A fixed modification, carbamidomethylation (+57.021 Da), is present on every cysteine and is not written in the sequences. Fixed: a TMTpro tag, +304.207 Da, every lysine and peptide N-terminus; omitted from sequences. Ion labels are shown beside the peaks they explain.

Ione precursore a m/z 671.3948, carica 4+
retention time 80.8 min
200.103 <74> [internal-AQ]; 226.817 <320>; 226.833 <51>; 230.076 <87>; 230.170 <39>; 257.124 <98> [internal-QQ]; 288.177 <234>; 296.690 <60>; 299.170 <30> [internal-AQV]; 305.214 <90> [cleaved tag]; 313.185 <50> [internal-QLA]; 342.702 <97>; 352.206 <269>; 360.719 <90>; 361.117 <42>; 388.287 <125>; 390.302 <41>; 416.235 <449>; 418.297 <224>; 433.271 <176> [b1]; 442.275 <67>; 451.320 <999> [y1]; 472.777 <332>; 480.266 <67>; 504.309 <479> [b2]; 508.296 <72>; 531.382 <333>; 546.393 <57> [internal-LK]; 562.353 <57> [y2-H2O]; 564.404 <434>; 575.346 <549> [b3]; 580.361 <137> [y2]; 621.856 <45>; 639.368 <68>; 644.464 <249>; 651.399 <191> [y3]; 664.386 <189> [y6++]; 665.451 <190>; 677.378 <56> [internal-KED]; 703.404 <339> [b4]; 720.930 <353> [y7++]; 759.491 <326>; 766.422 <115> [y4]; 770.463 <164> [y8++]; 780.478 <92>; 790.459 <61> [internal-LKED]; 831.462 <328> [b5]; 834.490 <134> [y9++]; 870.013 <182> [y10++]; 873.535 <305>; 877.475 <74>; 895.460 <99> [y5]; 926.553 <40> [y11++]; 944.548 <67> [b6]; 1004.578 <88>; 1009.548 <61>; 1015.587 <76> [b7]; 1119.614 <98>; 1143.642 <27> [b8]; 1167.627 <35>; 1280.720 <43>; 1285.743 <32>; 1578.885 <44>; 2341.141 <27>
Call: QAAQQLAQVLKEDAEK (99%)
Error: -1.2 ppm
Backbone bonds with an ion: 15 of 15
Taxon: Bdellovibrio bacteriovorus
Residues whose order the peaks leave open: none
Another precursor seems to contribute: ILLDNMDNDTLK (3+), giving 531.382 (b2) | 564.404 (y2) | 644.464 (b3) | 665.451 (y3) | 759.491 (b4) | 780.478 (y4) | 873.535 (b5) | 1004.578 (b6) | 1009.548 (y6)

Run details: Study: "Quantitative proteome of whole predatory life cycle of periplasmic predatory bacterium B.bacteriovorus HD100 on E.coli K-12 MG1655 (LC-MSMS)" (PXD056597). Organism of origin: Bdellovibrio bacteriovorus HD100. Experimental condition: strain: HD100 and K-12 MG1655; material: cell pellet; genotype: wild type; medium: Ca/HEPES buffer. Proteolysis: trypsin. The measurements were made on Orbitrap Fusion Lumos.